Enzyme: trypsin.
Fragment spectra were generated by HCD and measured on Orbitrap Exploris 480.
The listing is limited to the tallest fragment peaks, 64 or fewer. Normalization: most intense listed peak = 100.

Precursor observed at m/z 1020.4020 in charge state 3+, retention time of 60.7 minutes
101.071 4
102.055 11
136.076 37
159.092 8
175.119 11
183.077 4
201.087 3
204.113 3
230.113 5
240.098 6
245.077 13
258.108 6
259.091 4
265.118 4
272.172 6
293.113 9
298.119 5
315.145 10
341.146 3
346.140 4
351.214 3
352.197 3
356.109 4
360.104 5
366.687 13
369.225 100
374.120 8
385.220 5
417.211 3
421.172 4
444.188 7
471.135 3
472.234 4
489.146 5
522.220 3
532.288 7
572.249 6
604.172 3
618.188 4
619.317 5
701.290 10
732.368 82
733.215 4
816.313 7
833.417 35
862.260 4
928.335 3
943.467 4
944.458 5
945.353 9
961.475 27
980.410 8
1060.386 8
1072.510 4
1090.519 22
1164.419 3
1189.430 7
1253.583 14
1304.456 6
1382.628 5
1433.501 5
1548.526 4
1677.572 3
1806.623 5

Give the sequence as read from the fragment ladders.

Precursor: m/z 1020.4020; charge: 3+; neutral mass: 3058.184 Da.

Starting from water plus a proton (19.018), the y series reads from the C-terminus:
y1 175.119: +156.101 = R
y2 272.172: +97.053 = P
y3 369.225: +97.053 = P
y4 532.288: +163.063 = Y
y5 619.317: +87.029 = S
y6 732.368: +113.051 = P(+15.99)
y7 833.417: +101.049 = T
y8 961.475: +128.058 = Q
y9 1090.519: +129.044 = E
y10 1253.583: +163.064 = Y
y11 1382.628: +129.045 = E
What remains between the final y ion and the whole peptide (MH+)? 1676.56 = an unread stretch

The b series goes from the N-terminus, and its starting value is a proton (1.007):
b2 315.145: +314.138 = perhaps Q + W (order unknown)
b3 444.188: +129.043 = E
b4 572.249: +128.061 = Q
b5 701.290: +129.041 = E
b6 816.313: +115.023 = D
b7 945.353: +129.040 = E
b8 1060.386: +115.033 = D
b9 1189.430: +129.044 = E
b10 1304.456: +115.026 = D
b11 1433.501: +129.045 = E
b12 1548.526: +115.025 = D
b13 1677.572: +129.046 = E
b14 1806.623: +129.051 = E

Reading, N- to C-terminus: <gap 314.138>EQEDEDEDEDEEYEQTP[Oxidation]SYPPR (unresolved stretches are given as masses).

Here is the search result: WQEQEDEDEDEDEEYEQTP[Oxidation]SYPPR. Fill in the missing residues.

314.138 = WQ (calculated 314.138)
The whole peptide comes to 3058.175 Da, against 3058.184 measured.

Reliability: 90%
Annotation: 101.071 is imm Q, 102.055 is imm E, 136.076 is imm Y, 159.092 is imm W, 175.119 is y1, 183.077 is internal P[Oxidation]S-H2O, 201.087 is internal P[Oxidation]S, 230.113 is internal QT, 240.098 is internal QE-H2O, 245.077 is internal ED, 258.108 is internal QE, 259.091 is internal EE, 265.118 is internal EY-CO, 272.172 is y2, 293.113 is internal EY, 298.119 is b2-NH3, 315.145 is b2, 351.214 is y3-H2O, 352.197 is y3-NH3, 356.109 is internal EDE-H2O, 360.104 is internal DED, 366.687 is y6²⁺, 369.225 is y3, 374.120 is internal EDE, 417.211 is y7²⁺, 421.172 is internal YEQ, 444.188 is b3, 472.234 is y8-H2O²⁺, 489.146 is internal EDED, 522.220 is internal YEQT, 532.288 is y4, 572.249 is b4, 619.317 is y5, 701.290 is b5, 732.368 is y6, 816.313 is b6, 833.417 is y7, 928.335 is b7-NH3, 943.467 is y8-H2O, 945.353 is b7, 961.475 is y8, 1060.386 is b8, 1072.510 is y9-H2O, 1090.519 is y9, 1189.430 is b9, 1253.583 is y10, 1304.456 is b10, 1382.628 is y11, 1433.501 is b11, 1548.526 is b12, 1677.572 is b13, 1806.623 is b14